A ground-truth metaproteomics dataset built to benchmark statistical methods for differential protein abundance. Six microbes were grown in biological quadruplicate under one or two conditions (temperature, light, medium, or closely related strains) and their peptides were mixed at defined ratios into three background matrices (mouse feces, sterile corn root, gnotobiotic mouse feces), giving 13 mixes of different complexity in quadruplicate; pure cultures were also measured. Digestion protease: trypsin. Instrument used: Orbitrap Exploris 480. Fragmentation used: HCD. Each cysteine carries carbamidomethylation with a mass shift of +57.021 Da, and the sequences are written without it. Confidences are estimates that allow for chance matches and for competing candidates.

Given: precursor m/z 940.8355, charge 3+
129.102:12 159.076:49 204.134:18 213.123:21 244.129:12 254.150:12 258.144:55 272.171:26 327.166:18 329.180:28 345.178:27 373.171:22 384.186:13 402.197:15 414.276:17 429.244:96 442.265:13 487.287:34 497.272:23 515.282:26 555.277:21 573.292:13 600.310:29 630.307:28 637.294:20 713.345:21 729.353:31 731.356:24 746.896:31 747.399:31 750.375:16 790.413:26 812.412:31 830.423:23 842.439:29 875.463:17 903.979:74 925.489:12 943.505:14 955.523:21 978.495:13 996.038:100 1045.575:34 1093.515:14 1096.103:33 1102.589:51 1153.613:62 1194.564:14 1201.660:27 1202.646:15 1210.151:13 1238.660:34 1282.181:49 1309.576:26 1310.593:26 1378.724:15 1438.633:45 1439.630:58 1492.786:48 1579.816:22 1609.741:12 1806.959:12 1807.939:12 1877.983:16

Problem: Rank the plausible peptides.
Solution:
- TGVSGLDTVLAGGLSPGHVFLLEGNPGAGK | secure

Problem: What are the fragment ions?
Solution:
| m/z | ion |
|---|---|
| 204.134 | y2+ |
| 429.244 | y5+ |
| 600.310 | y7+ |
| 729.353 | y8+ |
| 842.439 | y9+ |
| 955.523 | y10+ |
| 1102.589 | y11+ |
| 1201.660 | y12+ |
| 1492.786 | y15+ |
| 746.896 | y15++ |
| 1579.816 | y16+ |
| 790.413 | y16++ |
| 875.463 | y18++ |
| 1806.959 | y19+ |
| 903.979 | y19++ |
| 1877.983 | y20+ |
| 996.038 | y21++ |
| 1045.575 | y22++ |
| 1096.103 | y23++ |
| 1153.613 | y24++ |
| 1210.151 | y25++ |
| 1238.660 | y26++ |
| 1282.181 | y27++ |
| 159.076 | b2+ |
| 258.144 | b3+ |
| 345.178 | b4+ |
| 402.197 | b5+ |
| 515.282 | b6+ |
| 630.307 | b7+ |
| 731.356 | b8+ |
| 830.423 | b9+ |
| 943.505 | b10+ |
| 129.102 | y1-H2O+ |
| 1378.724 | y14-NH3+ |
| 327.166 | b4-H2O+ |
| 384.186 | b5-H2O+ |
| 497.272 | b6-H2O+ |
| 713.345 | b8-H2O+ |
| 812.412 | b9-H2O+ |
| 925.489 | b10-H2O+ |
| 487.287 | a6+ |
| 244.129 | internal GVS |
| 373.171 | internal SGLD |
| 747.399 | y15++ iso1 |
Probably mixed in: LSAGIEDTDDLIEDFAR (2+, m/z 940.45): b4+ 329.180, b5+ 442.265, y5+ 637.294, y6+ 750.375, y9+ 1093.515, y10+ 1194.564, y12+ 1438.633